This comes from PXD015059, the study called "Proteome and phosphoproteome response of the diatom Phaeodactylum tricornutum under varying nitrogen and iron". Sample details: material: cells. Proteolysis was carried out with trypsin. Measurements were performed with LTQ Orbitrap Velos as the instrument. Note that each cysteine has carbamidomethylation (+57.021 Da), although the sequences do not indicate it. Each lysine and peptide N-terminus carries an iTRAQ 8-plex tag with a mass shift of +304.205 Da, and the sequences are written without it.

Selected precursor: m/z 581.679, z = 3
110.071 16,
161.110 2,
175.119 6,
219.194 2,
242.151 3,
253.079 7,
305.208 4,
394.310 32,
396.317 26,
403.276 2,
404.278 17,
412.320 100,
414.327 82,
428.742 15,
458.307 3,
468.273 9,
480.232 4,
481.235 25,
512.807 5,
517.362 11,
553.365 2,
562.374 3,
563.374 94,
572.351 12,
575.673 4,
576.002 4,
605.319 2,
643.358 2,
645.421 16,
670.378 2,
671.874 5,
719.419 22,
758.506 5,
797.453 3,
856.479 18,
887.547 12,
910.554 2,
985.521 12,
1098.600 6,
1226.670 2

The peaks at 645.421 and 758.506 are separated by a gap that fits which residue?
Observed 113.085, residue mass 113.084, matched to leucine or isoleucine (L/I).

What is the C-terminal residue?
Arginine, R.

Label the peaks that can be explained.
y1 175.119
y4 458.307
y5 572.351
y6 719.419
y7 856.479
y7^2+ 428.742
y8 985.521
y9 1098.600
y10 1226.670
y11^2+ 670.378
b1 404.278
b2 517.362
b3 645.421
b4 758.506
b5 887.547
b6^2+ 512.807
b8^2+ 643.358
b9^2+ 671.874
y10-NH3^2+ 605.319
parent-H2O^3+ 575.673
parent-NH3^3+ 576.002
imm H 110.071

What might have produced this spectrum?
VLQLEHFNGLIR (0.99)

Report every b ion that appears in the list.
b1, b2, b3, b4, b5, b6, b8 and b9.

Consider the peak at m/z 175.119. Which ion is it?
The signal at m/z 175.119 corresponds to y1, namely the last residue (R), charge 1+.

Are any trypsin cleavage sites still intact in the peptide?
No missed cleavages.